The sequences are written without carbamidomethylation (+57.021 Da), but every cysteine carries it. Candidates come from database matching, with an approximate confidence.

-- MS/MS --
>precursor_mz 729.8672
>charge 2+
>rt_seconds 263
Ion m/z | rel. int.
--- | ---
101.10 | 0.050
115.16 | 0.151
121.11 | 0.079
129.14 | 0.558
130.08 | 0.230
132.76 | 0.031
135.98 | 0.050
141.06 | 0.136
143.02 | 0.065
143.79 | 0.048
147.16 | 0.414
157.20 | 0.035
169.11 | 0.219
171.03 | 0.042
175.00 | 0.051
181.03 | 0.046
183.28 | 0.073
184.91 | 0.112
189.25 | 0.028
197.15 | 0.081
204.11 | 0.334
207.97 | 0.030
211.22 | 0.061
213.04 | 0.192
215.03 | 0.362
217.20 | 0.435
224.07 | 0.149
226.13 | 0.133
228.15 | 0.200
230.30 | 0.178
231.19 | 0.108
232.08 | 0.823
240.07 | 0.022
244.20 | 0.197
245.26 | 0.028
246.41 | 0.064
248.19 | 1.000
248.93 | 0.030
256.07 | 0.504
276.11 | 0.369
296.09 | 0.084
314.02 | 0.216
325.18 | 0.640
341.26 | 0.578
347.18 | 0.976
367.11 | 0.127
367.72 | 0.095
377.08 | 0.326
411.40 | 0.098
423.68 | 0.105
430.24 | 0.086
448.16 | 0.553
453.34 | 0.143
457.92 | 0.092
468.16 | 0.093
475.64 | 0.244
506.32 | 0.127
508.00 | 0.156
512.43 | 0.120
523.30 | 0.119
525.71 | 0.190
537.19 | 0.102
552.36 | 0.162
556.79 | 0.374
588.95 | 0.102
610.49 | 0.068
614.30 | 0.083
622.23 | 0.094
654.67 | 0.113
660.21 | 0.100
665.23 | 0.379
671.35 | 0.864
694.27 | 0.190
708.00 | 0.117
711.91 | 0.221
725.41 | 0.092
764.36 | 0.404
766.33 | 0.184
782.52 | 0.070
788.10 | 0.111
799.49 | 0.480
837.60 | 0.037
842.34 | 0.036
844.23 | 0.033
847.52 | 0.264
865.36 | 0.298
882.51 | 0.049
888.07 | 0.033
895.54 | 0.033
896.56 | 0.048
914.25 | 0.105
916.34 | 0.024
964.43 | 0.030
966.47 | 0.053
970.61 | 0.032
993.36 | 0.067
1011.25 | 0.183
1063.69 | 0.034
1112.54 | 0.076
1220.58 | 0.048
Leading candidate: ACDTPDKPVQVTK (0.99)
Precursor error: +1.0 ppm | Share of listed intensity explained: 39% | Cleavages seen: 8 of 12 | Stretches of unproven order: D3-T4, P8-V11
Assigned peaks: {"y1-H2O": 129.14, "y1": 147.16, "a2": 204.11, "b2": 232.08, "y2": 248.19, "y3 or b3": 347.18, "b4-H2O": 430.24, "b4": 448.16, "y8^2": 457.92, "y9^2": 506.32, "y10^2 or b10^2": 556.79, "y11^2": 614.30, "b6": 660.21, "y6": 671.35, "y12^2": 694.27, "y7-NH3": 782.52, "y7": 799.49, "y8-H2O": 896.56, "b9-H2O": 966.47}

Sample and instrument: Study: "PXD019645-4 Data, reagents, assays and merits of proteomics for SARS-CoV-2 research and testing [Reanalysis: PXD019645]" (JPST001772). Protein cleavage by trypsin. The mass spectrometer was Orbitrap Fusion Lumos. The fragment scans are low resolution (about ±0.5 m/z).